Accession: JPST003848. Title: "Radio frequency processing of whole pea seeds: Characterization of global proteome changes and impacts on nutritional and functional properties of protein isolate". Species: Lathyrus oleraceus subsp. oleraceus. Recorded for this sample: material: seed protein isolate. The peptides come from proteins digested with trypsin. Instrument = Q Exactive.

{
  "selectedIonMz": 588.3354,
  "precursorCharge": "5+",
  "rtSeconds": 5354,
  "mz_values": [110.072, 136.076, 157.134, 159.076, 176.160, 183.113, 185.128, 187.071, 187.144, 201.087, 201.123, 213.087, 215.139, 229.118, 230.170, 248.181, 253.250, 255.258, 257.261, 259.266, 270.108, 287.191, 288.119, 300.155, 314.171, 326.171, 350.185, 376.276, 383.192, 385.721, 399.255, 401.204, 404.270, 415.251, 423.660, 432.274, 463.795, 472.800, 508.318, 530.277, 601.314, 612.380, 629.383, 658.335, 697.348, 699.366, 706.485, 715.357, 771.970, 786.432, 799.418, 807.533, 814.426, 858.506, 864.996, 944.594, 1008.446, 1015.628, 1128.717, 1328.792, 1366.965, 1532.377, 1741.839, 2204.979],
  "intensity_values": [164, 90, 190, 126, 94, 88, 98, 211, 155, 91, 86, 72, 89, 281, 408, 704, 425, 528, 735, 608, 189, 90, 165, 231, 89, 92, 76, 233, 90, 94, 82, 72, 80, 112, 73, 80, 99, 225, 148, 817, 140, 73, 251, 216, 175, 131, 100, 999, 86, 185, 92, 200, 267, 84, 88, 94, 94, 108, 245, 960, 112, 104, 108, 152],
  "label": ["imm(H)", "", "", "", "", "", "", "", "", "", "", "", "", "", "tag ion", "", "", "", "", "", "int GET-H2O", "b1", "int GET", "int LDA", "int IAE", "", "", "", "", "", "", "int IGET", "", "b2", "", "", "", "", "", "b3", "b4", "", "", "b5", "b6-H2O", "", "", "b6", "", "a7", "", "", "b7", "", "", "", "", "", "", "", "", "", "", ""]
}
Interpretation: [TMT6plex]-GQDAGGVLDAIGETIAEIAHTTK[TMT6plex]VI
Certainty: good
Mods: a TMT 6/10/11-plex tag on the N-terminus and a TMT 6/10/11-plex tag on K23; Calculated mass: 2936.6224 Da; Precursor error: +6.2 ppm; Matched intensity: 32%; Bonds covered: 7 of 24; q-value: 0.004; Cleavage: one end was not made by the enzyme; Residues whose order the peaks leave open: L8-I25